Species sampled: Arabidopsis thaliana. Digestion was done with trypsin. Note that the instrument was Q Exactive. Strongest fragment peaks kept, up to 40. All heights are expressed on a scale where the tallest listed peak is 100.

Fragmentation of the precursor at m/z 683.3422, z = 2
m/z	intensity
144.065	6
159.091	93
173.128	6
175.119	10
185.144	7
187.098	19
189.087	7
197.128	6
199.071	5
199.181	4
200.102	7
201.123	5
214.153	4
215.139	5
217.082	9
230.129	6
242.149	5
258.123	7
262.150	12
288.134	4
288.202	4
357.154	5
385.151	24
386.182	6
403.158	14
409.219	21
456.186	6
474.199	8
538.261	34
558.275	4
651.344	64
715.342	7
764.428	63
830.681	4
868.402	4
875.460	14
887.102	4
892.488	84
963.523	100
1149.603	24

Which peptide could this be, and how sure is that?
{"DTWAQLLEFSR": "firm"}

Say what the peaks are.
159.091 -> imm. W | 175.119 -> y1 | 189.087 -> a2 | 199.071 -> b2-18 | 200.102 -> internal AQ | 214.153 -> internal QL-28 | 217.082 -> b2 | 230.129 -> internal WA-28 | 242.149 -> internal QL | 258.123 -> internal WA | 262.150 -> y2 | 288.134 -> internal TW | 385.151 -> b3-18 | 386.182 -> internal WAQ | 403.158 -> b3 | 409.219 -> y3 | 456.186 -> b4-18 | 474.199 -> b4 | 538.261 -> y4 | 651.344 -> y5 | 715.342 -> b6 | 764.428 -> y6 | 875.460 -> y7-17 | 892.488 -> y7 | 963.523 -> y8 | 1149.603 -> y9

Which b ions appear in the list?
b2, b3, b4 and b6.

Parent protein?
Defective in cullin neddylation protein (At3g12760, Q9LTV9), residues 206 to 216.

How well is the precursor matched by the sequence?
Taking 683.3435 as the calculated m/z, the error equals -1.9 ppm.